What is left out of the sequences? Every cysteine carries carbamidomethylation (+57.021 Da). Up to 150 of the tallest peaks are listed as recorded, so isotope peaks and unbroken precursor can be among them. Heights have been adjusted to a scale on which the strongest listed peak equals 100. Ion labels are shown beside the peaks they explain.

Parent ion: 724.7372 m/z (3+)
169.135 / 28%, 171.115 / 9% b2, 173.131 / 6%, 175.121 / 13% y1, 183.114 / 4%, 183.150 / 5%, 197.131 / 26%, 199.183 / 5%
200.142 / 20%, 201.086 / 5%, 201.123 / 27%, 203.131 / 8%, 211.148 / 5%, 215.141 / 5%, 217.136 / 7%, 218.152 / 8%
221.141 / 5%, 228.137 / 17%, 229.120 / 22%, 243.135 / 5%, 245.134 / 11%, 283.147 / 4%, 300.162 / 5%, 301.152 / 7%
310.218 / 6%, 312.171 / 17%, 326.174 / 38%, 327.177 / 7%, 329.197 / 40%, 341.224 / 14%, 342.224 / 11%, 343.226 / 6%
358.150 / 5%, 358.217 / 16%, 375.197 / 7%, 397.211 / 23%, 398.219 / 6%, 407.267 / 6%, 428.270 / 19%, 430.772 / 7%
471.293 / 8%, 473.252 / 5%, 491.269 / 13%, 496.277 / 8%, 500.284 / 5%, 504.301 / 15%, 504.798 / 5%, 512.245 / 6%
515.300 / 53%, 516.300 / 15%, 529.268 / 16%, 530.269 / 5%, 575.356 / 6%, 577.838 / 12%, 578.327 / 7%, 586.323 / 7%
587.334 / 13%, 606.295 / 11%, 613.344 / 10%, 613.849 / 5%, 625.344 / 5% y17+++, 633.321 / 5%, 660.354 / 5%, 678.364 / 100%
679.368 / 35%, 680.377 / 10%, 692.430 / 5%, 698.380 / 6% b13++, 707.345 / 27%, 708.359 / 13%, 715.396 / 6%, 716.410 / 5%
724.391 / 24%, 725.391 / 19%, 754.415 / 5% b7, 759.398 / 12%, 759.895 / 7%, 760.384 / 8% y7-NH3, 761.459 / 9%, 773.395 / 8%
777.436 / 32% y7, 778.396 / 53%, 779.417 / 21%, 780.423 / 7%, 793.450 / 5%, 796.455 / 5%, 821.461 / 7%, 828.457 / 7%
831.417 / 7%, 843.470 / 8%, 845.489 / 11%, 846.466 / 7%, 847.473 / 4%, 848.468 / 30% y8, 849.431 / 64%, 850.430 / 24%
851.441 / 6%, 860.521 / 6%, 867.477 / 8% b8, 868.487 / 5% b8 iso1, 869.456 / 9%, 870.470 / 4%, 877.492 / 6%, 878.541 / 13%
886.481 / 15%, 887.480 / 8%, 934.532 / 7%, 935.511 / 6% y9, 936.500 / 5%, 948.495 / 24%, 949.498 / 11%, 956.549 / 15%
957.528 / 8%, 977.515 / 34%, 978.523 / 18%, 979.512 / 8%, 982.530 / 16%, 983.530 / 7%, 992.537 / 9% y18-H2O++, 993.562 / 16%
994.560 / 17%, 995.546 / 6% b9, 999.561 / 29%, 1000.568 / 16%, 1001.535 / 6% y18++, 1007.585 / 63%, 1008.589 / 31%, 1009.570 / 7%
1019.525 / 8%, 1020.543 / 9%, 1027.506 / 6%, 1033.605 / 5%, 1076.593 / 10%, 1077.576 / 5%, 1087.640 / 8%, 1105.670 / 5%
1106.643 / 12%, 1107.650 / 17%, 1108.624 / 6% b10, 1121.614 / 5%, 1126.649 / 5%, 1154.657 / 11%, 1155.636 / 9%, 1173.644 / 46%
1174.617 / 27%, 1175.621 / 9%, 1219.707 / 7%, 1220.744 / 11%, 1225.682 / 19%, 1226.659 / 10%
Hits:
1) AVQPKETLQLESAAEVGFVR	very likely, 90%
Chemical formula: C96H158N26O31 | Calculated monoisotopic mass: 2171.1586 Da | Error: +14.3 ppm | Share of listed intensity explained: 8% | From protein: DNA mismatch repair protein Msh2 (MSH2, P43246) | Protein positions: 2-21 | Organism: Homo sapiens | Observed mass: 2171.190 Da

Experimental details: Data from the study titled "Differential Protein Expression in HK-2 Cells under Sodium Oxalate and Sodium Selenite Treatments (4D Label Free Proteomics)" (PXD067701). Source organism: Homo sapiens. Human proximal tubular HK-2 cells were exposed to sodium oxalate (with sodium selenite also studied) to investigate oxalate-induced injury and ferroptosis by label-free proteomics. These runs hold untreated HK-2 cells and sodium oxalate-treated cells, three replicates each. Conditions of this sample: strain: HK-2; material: cells. Protease used: trypsin. Fragmentation: HCD; instrument: Q Exactive.